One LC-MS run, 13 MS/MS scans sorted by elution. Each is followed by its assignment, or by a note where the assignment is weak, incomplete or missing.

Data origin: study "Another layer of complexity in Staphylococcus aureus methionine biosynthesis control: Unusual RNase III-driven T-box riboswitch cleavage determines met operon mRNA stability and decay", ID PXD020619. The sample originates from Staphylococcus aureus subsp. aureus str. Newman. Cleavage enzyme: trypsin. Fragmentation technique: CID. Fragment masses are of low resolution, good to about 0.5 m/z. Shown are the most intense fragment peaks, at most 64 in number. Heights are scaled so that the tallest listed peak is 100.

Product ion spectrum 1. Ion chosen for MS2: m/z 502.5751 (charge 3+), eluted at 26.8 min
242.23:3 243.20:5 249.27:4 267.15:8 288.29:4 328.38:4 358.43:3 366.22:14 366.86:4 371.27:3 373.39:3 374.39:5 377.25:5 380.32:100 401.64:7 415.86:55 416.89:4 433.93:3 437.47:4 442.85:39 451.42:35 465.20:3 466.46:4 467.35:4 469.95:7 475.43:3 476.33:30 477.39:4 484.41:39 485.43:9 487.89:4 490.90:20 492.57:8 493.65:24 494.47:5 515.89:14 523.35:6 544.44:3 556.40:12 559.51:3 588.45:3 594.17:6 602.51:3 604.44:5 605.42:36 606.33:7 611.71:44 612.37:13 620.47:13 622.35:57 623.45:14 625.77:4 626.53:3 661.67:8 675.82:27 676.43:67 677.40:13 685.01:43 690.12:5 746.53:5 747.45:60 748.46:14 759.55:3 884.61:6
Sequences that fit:
1) HEQGAVHAAEGYAR(+10) (confidence 0.99)
Theoretical neutral mass: 1504.7047 Da
Cleavages seen: 11 of 13
What each peak is:
380.32  b7(2+)
676.43  y6
747.45  y7
622.35  b6
415.86  b8(2+)
685.01  y13(2+)
442.85  y8(2+)
605.42  y5
451.42  b9(2+)
476.33  y4
623.45  b6 13C
515.89  b10(2+)
748.46  y7 13C
620.47  y12(2+)
677.40  y6 13C
556.40  y11(2+)
267.15  b2
661.67  b13(2+)
606.33  y5 13C
523.35  b5
377.25  b3-H2O
374.39  y7(2+)
477.39  y4 13C
544.44  b11(2+)
759.55  b7

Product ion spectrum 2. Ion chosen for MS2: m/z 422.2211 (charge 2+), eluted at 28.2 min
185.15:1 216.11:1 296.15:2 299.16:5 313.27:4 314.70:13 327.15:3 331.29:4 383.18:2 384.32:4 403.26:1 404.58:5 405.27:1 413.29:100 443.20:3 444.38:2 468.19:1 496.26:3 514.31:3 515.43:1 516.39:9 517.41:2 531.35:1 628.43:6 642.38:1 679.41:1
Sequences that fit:
1) QSPFAQR(+10) (confidence 0.99)
Theoretical neutral mass: 842.4274 Da
Cleavages seen: 2 of 6
What each peak is:
413.29  precursor-H2O(2+)
314.70  y5(2+)
628.43  y5
384.32  y3
443.20  b4-NH3

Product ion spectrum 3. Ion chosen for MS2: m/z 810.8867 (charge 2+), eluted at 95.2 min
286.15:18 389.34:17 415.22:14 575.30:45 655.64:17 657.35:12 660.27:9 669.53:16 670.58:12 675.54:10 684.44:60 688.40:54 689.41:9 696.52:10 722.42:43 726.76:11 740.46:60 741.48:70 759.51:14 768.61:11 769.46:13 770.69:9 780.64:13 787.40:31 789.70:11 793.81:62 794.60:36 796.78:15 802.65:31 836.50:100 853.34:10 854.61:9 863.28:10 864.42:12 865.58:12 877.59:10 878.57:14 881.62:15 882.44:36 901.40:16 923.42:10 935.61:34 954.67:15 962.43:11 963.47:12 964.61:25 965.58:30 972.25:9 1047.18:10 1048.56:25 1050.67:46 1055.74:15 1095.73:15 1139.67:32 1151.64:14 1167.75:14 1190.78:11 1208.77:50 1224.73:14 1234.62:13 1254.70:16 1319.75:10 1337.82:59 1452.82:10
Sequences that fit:
1) (+26)-LDISSDSHPFYTGR (confidence 0.35)
2) something unlisted (confidence 0.65)
What each peak is:
741.48  y13(2+)
740.46  y6
964.61  y8
657.35  b6
877.59  y7
863.28  b8-H2O

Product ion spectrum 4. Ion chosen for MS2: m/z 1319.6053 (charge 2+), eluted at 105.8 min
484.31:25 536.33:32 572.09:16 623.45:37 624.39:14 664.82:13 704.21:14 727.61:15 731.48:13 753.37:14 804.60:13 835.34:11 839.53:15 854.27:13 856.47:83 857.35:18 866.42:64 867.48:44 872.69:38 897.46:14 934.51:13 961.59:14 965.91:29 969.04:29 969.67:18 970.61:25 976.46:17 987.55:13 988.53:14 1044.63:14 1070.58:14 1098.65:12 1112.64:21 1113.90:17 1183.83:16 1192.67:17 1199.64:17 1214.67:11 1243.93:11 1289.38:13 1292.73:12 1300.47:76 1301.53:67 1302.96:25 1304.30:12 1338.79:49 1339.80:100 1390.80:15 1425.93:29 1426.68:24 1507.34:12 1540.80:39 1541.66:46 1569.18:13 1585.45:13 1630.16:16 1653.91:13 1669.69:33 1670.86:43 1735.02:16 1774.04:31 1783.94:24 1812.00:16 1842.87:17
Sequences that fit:
1) (cam)-VVEVNEELEDSPEFVNESPYEK (confidence 0.75)
2) something unlisted (confidence 0.25)
What each peak is:
856.47  b7
1300.47  b11
1301.53  b11 13C
866.42  y7
1338.79  y11
1541.66  y13 13C
867.48  y7 13C
1670.86  y14 13C
1540.80  y13
623.45  y5
1669.69  y14
536.33  y4
1425.93  y12
484.31  b4
1112.64  y9
969.67  b8
857.35  b7 13C
727.61  b6
839.53  b7-NH3
1070.58  a9
624.39  y5 13C
1098.65  b9

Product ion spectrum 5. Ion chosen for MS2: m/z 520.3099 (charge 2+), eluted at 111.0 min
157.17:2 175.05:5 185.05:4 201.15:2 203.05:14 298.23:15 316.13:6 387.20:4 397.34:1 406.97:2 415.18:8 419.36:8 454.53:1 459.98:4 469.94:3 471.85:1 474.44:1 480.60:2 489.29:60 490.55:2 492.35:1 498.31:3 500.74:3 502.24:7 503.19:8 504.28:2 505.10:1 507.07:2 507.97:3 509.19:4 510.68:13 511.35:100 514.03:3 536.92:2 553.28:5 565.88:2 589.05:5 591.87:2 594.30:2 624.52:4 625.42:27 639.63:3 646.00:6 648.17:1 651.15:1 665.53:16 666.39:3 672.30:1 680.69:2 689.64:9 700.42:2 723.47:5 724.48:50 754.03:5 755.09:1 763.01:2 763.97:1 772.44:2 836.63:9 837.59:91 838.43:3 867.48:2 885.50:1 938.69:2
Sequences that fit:
1) TTLVDELLK(+8) (confidence 0.99)
Theoretical neutral mass: 1038.6052 Da
Cleavages seen: 5 of 8
What each peak is:
511.35  precursor-H2O(2+)
837.59  y7
724.48  y6
625.42  y5
298.23  b3-H2O
203.05  b2
419.36  y7(2+)
415.18  b4
316.13  b3
175.05  a2
185.05  b2-H2O
838.43  y7 13C
469.94  y8(2+)
772.44  b7
938.69  y8
867.48  b8-H2O

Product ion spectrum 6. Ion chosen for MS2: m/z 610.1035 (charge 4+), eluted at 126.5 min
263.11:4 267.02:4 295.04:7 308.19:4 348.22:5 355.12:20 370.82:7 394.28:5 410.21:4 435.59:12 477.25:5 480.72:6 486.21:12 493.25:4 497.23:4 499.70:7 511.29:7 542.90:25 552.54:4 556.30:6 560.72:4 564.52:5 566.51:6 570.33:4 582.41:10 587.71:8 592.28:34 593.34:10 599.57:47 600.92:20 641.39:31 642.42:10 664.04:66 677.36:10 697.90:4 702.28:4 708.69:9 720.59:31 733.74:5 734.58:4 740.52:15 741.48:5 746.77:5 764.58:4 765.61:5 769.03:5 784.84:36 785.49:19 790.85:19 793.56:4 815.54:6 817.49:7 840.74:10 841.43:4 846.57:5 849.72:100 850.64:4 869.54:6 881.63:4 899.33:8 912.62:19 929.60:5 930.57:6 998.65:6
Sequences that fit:
1) KVLDNAVEELELITGQKPLVTK (confidence 0.99)
Theoretical neutral mass: 2436.3839 Da
Cleavages seen: 9 of 21
What each peak is:
849.72  y15(2+)
664.04  y12(2+)
599.57  y11(2+)
784.84  y14(2+) or b14(2+)
720.59  y13(2+)
641.39  b6
542.90  y10(2+)
740.52  b7
435.59  b8(2+) or y8(2+)
486.21  y9(2+)
840.74  y15-H2O(2+)
642.42  b6 13C
677.36  b12(2+)
899.33  y16(2+)
998.65  b9
869.54  b8
741.48  b7 13C
570.33  b5

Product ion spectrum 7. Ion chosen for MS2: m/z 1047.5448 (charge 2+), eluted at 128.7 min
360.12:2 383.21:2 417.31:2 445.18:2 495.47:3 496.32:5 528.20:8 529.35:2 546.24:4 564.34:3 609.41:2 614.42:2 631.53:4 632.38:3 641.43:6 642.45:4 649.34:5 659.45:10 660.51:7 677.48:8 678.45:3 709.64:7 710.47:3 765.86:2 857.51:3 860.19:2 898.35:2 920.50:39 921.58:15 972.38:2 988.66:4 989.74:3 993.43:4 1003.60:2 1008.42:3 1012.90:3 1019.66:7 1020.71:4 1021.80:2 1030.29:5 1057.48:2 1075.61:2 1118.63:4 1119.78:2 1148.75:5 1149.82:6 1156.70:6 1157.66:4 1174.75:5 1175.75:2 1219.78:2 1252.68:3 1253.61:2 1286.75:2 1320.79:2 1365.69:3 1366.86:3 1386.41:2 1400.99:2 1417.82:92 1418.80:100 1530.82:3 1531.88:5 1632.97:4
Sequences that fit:
1) EGLYTIPTAEVPLTNFYR(+10) (confidence 0.99)
Theoretical neutral mass: 2093.0709 Da
Cleavages seen: 10 of 17
What each peak is:
1418.80  y12 13C
1417.82  y12
920.50  y7
921.58  y7 13C
659.45  b6-H2O
677.48  b6
1019.66  y8
709.64  y12(2+)
1156.70  b11-H2O
1148.75  y9
1174.75  b11
1020.71  y8 13C
1157.66  b11-H2O 13C
710.47  y5
495.47  y3
1530.82  y13
564.34  b5
857.51  b8-H2O
678.45  b6 13C
1320.79  y11
1219.78  y10
1175.75  b11 13C
1075.61  b10
609.41  y4

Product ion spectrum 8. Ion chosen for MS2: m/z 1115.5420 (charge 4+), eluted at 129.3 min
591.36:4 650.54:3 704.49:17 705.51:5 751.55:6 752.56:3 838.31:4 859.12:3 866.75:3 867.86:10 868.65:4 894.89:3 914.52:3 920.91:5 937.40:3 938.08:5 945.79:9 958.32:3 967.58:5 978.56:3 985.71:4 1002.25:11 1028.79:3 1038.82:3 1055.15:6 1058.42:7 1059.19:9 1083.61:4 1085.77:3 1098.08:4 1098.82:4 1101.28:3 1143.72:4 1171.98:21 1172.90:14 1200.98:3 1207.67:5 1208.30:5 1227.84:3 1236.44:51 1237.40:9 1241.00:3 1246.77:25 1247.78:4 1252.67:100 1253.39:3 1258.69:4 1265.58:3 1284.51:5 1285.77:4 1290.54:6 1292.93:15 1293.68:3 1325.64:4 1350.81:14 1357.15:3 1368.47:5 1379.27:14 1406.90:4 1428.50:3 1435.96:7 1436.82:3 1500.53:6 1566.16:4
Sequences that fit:
1) GKEIYIPLNNDAMENGDLGAINLLTNSDVDQYTDTPSYKR selected as M+1 (confidence 0.50)
2) GKEIYIPLNNDAMEN(deam)GDLGAINLLTNSDVDQYTDTPSYKR (confidence 0.20)
3) something unlisted (confidence 0.30)
What each peak is for the leading candidate:
1252.67  y34(3+)
1236.44  y22(2+)
1171.98  y20(2+) or b22(2+)
704.49  b6
1292.93  y23(2+)
1002.25  y17(2+)
945.79  y16(2+)
1435.96  y26(2+)
1500.53  y27(2+)
751.55  y6
1207.67  y21(2+)
967.58  y8
705.51  b6 13C
591.36  b5
1258.69  y10
914.52  b8
650.54  y5
752.56  y6 13C
1028.79  b9

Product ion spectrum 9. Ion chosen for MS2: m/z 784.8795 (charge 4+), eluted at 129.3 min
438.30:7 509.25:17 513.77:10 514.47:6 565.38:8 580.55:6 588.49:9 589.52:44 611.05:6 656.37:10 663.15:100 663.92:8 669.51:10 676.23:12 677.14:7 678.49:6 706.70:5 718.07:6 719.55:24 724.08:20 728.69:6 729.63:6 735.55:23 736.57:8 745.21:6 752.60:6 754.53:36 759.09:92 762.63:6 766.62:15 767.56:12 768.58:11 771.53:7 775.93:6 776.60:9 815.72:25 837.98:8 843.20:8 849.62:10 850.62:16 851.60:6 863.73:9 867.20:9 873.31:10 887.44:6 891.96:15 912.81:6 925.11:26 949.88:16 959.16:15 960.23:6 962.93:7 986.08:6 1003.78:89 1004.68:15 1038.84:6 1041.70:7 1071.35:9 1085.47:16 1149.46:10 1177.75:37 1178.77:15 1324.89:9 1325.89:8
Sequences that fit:
1) LADPSSK(+8)SPEEC(cam)EIFLVEGDSAGGSTK(+8)SGR(+10) (confidence 0.30)
2) something unlisted (confidence 0.70)
What each peak is:
663.15  y14(2+) or y19(3+)
1149.46  b11

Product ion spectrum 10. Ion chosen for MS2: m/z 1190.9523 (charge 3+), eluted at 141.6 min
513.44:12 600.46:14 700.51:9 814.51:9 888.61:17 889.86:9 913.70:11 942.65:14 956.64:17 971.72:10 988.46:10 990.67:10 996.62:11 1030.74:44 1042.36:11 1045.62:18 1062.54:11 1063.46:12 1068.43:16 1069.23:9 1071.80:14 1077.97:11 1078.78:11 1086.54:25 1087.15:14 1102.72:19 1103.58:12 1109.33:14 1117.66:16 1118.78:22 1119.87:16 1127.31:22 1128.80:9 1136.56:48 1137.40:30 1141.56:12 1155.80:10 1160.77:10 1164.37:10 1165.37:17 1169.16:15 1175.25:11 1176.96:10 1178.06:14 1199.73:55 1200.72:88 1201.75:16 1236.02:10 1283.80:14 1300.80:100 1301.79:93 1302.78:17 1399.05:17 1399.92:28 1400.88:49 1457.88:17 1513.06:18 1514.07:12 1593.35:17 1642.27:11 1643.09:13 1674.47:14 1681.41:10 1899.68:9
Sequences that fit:
1) FN(deam)GQLVDLTKPLETDGSIEIVTPGSEEALEVLR (confidence 0.60)
2) something unlisted (confidence 0.40)
What each peak is:
1300.80  y12
1301.79  y12 13C
1199.73  y11
1136.56  b21(2+)
1399.92  y13
1086.54  b20(2+)
1127.31  b21-H2O(2+)
1102.72  y10
1513.06  y14
1045.62  y9
1399.05  y26(2+)
888.61  b8
956.64  b18-H2O(2+)
1117.66  b10
1283.80  y12-NH3
600.46  y11(2+)
1103.58  y10 13C
1514.07  y14 13C
1042.36  y29(3+)
700.51  y6

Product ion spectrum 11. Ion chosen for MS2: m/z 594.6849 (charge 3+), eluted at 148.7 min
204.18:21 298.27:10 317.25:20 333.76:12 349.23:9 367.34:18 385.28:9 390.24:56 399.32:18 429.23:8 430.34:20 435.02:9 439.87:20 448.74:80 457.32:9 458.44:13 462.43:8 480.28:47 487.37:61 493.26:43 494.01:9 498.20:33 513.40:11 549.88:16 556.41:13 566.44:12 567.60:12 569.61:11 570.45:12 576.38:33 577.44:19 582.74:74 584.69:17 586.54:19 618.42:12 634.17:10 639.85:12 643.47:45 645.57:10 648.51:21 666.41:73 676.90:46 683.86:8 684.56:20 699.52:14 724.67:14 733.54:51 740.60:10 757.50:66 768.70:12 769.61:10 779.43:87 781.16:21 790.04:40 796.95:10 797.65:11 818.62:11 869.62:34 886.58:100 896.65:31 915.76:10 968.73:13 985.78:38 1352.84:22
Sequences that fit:
1) (+26)-LGTSIVSIVENGVGLLGK (confidence 0.60)
2) something unlisted (confidence 0.40)
What each peak is:
886.58  y9
448.74  b9(2+)
666.41  b7-H2O
757.50  y8
487.37  y5
733.54  b15(2+)
480.28  b5-H2O
676.90  b14(2+)
643.47  y7
493.26  y10(2+)
790.04  b16(2+)
985.78  y10
498.20  b5
896.65  b9
1352.84  b14
648.51  b13(2+)
781.16  b16-H2O(2+)
204.18  y2
439.87  b9-H2O(2+)
430.34  y4
317.25  y3
684.56  b7
586.54  y6
367.34  b4-H2O
549.88  y11(2+)
724.67  b15-H2O(2+)
699.52  y14(2+)
570.45  b11(2+)
797.65  b8
818.62  b17(2+)
513.40  b10(2+)
298.27  b3
385.28  b4

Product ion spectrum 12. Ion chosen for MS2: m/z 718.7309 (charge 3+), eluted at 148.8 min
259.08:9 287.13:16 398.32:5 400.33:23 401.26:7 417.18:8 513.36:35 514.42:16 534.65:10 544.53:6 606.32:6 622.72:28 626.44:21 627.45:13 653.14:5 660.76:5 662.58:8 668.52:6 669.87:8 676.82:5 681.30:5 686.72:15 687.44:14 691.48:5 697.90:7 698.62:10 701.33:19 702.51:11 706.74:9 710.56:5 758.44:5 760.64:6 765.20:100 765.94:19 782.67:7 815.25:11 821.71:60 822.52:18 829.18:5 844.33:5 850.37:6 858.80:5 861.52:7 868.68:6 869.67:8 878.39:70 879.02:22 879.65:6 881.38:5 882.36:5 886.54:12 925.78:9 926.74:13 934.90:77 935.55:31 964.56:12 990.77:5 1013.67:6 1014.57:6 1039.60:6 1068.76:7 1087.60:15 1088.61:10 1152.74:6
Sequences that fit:
1) (+26)-LFILLVGERPEEVTDLER (confidence 0.90)
Theoretical neutral mass: 2153.1732 Da
Cleavages seen: 9 of 17
What each peak is:
765.20  y13(2+)
934.90  y16(2+)
878.39  y15(2+)
821.71  y14(2+)
513.36  b4
622.72  y10(2+)
400.33  b3
626.44  b5
514.42  b4 13C
287.13  b2 or y2-NH3
686.72  y11(2+)
1087.60  y9
534.65  b9(2+)
1088.61  y9 13C
925.78  y16-H2O(2+) or b16(2+)
259.08  a2
869.67  b15(2+)
417.18  y3
782.67  b7
861.52  y7
401.26  b3 13C
544.53  y9(2+)

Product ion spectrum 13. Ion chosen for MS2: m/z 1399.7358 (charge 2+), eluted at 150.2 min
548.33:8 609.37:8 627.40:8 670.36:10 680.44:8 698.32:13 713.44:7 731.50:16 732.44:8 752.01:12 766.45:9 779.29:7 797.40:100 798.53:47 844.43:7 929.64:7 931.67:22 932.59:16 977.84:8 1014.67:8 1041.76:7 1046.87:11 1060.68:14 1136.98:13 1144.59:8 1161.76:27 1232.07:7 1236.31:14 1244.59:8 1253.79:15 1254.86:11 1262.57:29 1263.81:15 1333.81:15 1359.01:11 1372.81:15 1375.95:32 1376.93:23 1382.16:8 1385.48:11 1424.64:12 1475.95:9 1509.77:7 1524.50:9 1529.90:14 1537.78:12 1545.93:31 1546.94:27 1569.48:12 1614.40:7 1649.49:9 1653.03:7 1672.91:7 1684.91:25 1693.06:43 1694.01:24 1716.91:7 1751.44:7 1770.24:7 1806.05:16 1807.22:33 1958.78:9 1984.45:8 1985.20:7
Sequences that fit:
1) (+26)-VNDQTNVPVIFGILTTESIEQAVER (confidence 0.85)
2) something unlisted (confidence 0.15)
Theoretical neutral mass: 2797.4498 Da
Cleavages seen: 12 of 24
What each peak is:
797.40  b7
798.53  b7 13C
1693.06  y15
1375.95  y12
1545.93  y14
1262.57  y11
1546.94  y14 13C
1161.76  y10
1694.01  y15 13C
1376.93  y12 13C
931.67  y8
1806.05  y16
932.59  y8 13C
731.50  y6
1253.79  b11
1060.68  y9
698.32  b6
1254.86  b11 13C
670.36  a6
1144.59  y10-NH3
1244.59  y11-H2O
680.44  b6-H2O
732.44  y6 13C
844.43  y7
1985.20  y18-NH3
713.44  y6-H2O
779.29  b7-H2O